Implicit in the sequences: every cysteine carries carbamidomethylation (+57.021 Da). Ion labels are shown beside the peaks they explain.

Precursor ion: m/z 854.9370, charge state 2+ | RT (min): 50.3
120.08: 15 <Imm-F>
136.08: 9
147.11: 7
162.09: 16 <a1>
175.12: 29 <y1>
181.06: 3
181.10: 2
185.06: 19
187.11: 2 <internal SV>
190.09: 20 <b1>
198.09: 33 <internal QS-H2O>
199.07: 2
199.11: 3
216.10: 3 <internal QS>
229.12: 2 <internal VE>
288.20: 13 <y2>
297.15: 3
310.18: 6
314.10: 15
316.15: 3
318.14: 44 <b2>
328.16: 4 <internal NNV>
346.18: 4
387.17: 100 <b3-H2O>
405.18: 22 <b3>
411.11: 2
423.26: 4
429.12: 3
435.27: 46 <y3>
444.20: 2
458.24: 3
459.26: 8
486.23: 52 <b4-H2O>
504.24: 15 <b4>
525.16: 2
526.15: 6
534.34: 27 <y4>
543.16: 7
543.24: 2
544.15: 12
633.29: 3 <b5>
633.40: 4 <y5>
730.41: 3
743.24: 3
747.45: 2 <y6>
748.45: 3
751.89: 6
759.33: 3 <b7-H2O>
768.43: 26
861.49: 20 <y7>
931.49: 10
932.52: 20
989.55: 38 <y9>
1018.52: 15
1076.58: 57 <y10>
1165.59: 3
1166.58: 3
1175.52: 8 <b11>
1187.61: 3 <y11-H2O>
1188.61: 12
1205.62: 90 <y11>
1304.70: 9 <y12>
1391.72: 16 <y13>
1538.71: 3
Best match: [+42.0106]-FQSVESGANNVVFIR
Chance of being right: 99%
Calculated monoisotopic mass: 1707.8580 Da | Precursor error: +0.8 ppm | Share of listed intensity explained: 75% | Backbone bonds with an ion: 13 of 14 | Protein match: THUMP domain-containing protein 1 (THUMPD1, Q9NXG2) | Location: 117-131

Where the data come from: Species: Homo sapiens. The enzyme used for digestion was trypsin. The spectra were recorded with HCD fragmentation.